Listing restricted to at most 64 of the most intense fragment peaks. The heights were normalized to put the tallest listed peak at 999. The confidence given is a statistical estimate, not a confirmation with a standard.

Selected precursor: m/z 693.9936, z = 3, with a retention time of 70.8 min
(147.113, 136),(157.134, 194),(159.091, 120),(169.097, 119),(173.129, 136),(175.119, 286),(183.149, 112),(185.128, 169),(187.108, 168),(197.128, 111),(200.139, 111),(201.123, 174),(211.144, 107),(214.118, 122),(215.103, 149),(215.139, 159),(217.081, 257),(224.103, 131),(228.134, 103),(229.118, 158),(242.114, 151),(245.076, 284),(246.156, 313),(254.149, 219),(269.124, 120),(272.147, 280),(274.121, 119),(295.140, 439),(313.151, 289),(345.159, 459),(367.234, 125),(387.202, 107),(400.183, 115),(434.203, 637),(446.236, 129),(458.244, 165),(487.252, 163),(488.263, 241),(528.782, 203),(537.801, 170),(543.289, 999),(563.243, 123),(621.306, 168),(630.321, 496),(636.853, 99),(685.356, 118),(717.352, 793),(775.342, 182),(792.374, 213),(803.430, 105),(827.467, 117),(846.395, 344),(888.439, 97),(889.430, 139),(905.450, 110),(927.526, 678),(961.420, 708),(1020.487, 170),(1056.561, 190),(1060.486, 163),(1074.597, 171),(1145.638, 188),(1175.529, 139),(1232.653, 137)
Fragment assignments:
  175.119 y1 +R
  246.156 y2 +A
  446.236 y4 +AE
  543.289 y5 +P
  272.147 y5^2
  630.321 y6 +S
  717.352 y7 +S
  846.395 y8 +E
  961.420 y9 +D
  1060.486 y10 +V
  1175.529 y11 +D
  185.128 b2 +IA
  345.159 b3 +C[+57.0215]
  458.244 b4 +L
  621.306 b5 +Y
  792.374 b7 +GN
  905.450 b8 +I
  1020.487 b9 +D
  775.342 b7-NH3
  157.134 a2
  169.097 int(PA)
  187.108 int(DV-CO)
  200.139 int(NI-CO)
  201.123 int(ID-CO)
  215.103 int(DV)
  217.081 int(ES)
  228.134 int(NI)
  229.118 int(ID)
  245.076 int(DE)
  274.121 int(C[+57.0215]L)
  400.183 int(GNID)
Candidates:
  IAC[+57.0215]LYGNIDVDESSPAEAR, 99%
Chemical formula: C87H138N24O33S
Mass error: +0.5 ppm
Explained intensity: 57%
Bonds covered: 15 of 18
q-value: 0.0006
From protein: Lipid binding protein (GL50803_005800, A0A644F1D4)
Species: Giardia intestinalis
Residues the ladder does not order: I1-A2, G6-N7, A16-E17

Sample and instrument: Sample organism: Giardia lamblia ATCC 50803. Sample conditions: material: trophozoite cells; medium: TYI-S-33; strain: WB-C6; genotype: parental, metronidazole sensitive. The enzyme used for digestion was trypsin. Fragmentation: HCD; instrument: Q Exactive Plus.